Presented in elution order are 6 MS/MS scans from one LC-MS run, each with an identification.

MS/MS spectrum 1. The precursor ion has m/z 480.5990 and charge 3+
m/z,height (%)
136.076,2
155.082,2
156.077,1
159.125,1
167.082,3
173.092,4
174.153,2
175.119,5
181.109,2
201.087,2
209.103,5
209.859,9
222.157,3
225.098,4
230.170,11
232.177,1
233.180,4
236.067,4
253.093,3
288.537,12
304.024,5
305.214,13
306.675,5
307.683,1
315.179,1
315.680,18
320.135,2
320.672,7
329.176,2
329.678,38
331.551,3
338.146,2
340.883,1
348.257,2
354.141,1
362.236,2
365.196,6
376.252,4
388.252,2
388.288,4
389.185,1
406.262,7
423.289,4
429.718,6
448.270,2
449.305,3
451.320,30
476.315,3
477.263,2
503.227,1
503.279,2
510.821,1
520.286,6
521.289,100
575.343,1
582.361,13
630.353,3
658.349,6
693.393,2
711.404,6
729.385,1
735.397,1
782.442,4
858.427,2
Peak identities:
521.289 → b2
329.678 → b3^2
451.320 → y1
305.214 → whole tag
582.361 → y2
320.672 → b3-H2O^2
406.262 → b1
711.404 → y3
365.196 → b4^2
658.349 → b3
429.718 → b5^2
209.103 → int HA
173.092 → int AE-CO
225.098 → int DH-CO
782.442 → y4
253.093 → int DH
630.353 → a3
858.427 → b5
503.279 → b2-H2O
181.109 → int HA-CO
693.393 → y3-H2O
201.087 → int AE
338.146 → int HAE
320.135 → int HAE-H2O
729.385 → b4
ID: [TMTpro]-TDHAEMK[TMTpro]
Confidence: very high, 99%
Close rivals: none in contention
Elemental formula: C49[13C]14H104N12[15N]4O19S; Explained intensity: 66%; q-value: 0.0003; Precursor neutral mass: 1438.775 Da

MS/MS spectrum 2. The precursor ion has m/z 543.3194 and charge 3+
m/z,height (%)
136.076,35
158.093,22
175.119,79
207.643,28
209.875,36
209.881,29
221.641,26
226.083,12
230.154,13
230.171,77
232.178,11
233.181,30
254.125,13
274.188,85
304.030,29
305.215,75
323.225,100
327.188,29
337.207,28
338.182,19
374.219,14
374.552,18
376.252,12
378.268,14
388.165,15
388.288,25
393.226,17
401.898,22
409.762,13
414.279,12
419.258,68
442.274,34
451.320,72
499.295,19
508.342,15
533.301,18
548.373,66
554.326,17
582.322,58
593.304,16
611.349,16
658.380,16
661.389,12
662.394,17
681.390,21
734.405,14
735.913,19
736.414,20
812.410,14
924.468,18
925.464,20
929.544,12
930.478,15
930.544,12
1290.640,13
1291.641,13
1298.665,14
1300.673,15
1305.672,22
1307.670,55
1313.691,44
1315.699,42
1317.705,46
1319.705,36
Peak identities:
305.215 → whole tag
451.320 → y1
419.258 → b1
548.373 → y2
582.322 → b2
136.076 → immonium Y
681.390 → b3
925.464 → b5 M+1
924.468 → b5
554.326 → a2
409.762 → y4^2
930.544 → y5-H2O M+1
929.544 → y5-H2O
ID: [TMTpro]-NYVENRPK[TMTpro]
Confidence: very high, 99%
Close rivals: none in contention
Elemental formula: C60[13C]14H120N16[15N]4O20; Explained intensity: 26%; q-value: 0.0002; Precursor neutral mass: 1626.936 Da

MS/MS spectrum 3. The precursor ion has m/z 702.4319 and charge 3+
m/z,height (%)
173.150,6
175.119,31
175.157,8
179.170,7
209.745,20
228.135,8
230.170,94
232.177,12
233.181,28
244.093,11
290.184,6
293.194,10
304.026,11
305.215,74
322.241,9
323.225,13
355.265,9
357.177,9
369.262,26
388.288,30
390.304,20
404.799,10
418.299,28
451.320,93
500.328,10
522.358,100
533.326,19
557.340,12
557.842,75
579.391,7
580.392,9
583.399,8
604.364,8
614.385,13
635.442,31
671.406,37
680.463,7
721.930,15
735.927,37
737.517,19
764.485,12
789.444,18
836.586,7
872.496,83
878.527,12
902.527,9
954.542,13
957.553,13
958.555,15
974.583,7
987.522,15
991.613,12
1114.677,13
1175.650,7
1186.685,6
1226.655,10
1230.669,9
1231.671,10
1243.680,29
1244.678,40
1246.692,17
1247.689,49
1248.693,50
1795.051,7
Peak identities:
522.358 → y2
451.320 → y1
557.842 → b4^2
305.215 → whole tag
671.406 → b6^2
735.927 → b7^2
635.442 → y3
369.262 → b1^2
737.517 → b1
1114.677 → b4
614.385 → b5^2
991.613 → y6
878.527 → y5
764.485 → y4
500.328 → b3^2
357.177 → int LNE
836.586 → b2
974.583 → y6-NH3
ID: [TMTpro]-K[TMTpro]VYDLNEIAK[TMTpro]
Confidence: very high, 99%
Close rivals: none in contention
Elemental formula: C78[13C]21H164N16[15N]6O26; Explained intensity: 41%; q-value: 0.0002; Precursor neutral mass: 2104.274 Da
Further peaks fit a co-eluting peptide: [TMTpro]-LDAAGGLQSLR, charge 2, m/z 702.91; its peaks: y1 175.119, b2 533.326, b3 604.364, b6 789.444, y9 872.496, b7 902.527, y10 987.522

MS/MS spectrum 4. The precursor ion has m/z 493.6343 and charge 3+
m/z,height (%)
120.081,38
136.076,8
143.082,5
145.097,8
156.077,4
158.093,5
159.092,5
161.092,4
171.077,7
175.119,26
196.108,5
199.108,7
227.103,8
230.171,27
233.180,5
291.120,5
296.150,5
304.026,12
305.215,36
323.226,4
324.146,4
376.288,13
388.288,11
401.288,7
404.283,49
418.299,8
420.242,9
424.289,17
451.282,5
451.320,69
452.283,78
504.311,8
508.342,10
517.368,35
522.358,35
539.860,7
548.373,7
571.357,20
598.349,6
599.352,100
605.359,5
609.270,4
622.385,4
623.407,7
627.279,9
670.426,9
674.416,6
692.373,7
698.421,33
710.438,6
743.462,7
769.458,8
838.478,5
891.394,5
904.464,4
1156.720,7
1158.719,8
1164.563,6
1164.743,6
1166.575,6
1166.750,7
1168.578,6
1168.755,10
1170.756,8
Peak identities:
599.352 → b2
452.283 → b1
451.320 → y1
120.081 → immonium F
305.215 → whole tag
522.358 → y2
698.421 → b3
571.357 → a2
424.289 → a1
670.426 → a3
769.458 → b4
623.407 → y3
710.438 → y4
838.478 → b5-H2O
ID: [TMTpro]-FFVASTAK[TMTpro]
Confidence: very high, 99%
Close rivals: none in contention
Elemental formula: C58[13C]14H113N11[15N]4O17; Explained intensity: 51%; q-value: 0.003; Precursor neutral mass: 1477.881 Da

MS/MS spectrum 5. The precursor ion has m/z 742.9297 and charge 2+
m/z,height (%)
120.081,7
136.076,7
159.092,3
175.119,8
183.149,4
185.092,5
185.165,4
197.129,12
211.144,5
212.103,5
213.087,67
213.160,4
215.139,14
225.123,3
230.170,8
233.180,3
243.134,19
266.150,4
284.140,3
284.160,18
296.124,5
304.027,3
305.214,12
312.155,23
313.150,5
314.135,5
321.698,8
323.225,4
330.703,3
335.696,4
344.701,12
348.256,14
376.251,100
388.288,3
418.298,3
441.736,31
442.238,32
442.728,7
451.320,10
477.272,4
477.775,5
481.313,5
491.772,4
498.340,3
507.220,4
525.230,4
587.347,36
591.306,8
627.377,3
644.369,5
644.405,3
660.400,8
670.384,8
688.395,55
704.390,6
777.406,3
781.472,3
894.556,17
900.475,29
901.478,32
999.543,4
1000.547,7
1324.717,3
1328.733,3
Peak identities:
894.556 → y7
305.214 → whole tag
591.306 → b3
175.119 → y1
704.390 → b4
481.313 → y4-NH3
498.340 → y4
781.472 → y6
159.092 → immonium W
ID: [TMTpro]-NGDLPWPLLR
Confidence: high, 90%
Close rivals: none in contention
Elemental formula: C63[13C]7H110N16[15N]2O17; Explained intensity: 9%; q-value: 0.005; Precursor neutral mass: 1483.845 Da

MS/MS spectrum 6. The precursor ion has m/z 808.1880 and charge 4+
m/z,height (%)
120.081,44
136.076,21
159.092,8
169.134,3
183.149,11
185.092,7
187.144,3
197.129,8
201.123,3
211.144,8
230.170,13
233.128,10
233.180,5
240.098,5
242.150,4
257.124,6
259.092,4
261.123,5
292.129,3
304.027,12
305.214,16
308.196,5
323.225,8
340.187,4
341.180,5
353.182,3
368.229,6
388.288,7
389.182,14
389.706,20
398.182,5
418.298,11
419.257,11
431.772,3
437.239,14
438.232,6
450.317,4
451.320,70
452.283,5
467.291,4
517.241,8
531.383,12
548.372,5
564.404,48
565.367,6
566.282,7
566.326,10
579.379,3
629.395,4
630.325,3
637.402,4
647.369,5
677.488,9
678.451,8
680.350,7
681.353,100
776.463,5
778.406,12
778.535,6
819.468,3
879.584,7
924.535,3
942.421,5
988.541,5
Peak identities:
681.353 → b3
451.320 → y1
564.404 → y2
120.081 → immonium F
136.076 → immonium Y
305.214 → whole tag
389.182 → int PYQ
437.239 → int PPIE
778.406 → b4
183.149 → int PI-CO
419.257 → b1
566.326 → b2
233.128 → int PY-CO
677.488 → y3
211.144 → int PI
517.241 → int PYQQ
566.282 → int PPIEE
879.584 → y5
778.535 → y4
257.124 → int QQ
261.123 → int PY
988.541 → b6
308.196 → int PPI
259.092 → int EE
340.187 → int PIE
242.150 → int QL
292.129 → int YQ
630.325 → int PYQQL
201.123 → int VT
ID: [TMTpro]-NFDPPIEEFNDPYQQLVTTLIK[TMTpro]
Confidence: high, 90%
Close rivals: none in contention
Elemental formula: C137[13C]14H231N29[15N]4O44; Explained intensity: 68%; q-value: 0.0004; Precursor neutral mass: 3228.723 Da

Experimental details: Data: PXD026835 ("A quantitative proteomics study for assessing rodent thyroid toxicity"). The sample was sourced from Rattus norvegicus. Sample conditions: strain: Wistar (RjHan:WI), male; material: liver; fraction: 1. Digestion enzyme: trypsin. Spectra were acquired by HCD fragmentation; the instrument was Q Exactive HF.